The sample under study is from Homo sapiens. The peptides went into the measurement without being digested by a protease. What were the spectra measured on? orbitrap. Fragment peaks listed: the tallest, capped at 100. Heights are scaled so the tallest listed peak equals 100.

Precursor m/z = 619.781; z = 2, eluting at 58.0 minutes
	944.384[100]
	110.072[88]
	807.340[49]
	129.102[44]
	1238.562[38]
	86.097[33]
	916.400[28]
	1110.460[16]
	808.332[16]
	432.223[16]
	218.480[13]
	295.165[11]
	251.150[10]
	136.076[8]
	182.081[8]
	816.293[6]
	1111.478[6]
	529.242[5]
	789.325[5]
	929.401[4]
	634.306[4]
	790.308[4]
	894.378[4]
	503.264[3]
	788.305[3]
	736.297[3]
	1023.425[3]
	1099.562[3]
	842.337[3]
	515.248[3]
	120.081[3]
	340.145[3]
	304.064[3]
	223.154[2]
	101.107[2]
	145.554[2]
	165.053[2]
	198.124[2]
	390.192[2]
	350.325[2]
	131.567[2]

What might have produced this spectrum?
1. KSEMEMAHLY 0.99

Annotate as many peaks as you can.
86.097  immonium L/I
101.107  a1
110.072  immonium H
136.076  immonium Y
182.081  y1
198.124  b2-H2O
223.154  internal HL-CO
251.150  internal HL
295.165  y2
340.145  internal MAH
432.223  y3
503.264  y4
529.242  b9^2
634.306  y5
736.297  b6
789.325  b7-H2O
790.308  b7-NH3
807.340  b7
894.378  y7
916.400  a8
944.384  b8
1023.425  y8
1110.460  y9

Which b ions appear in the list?
b6, b7, b8 and b9.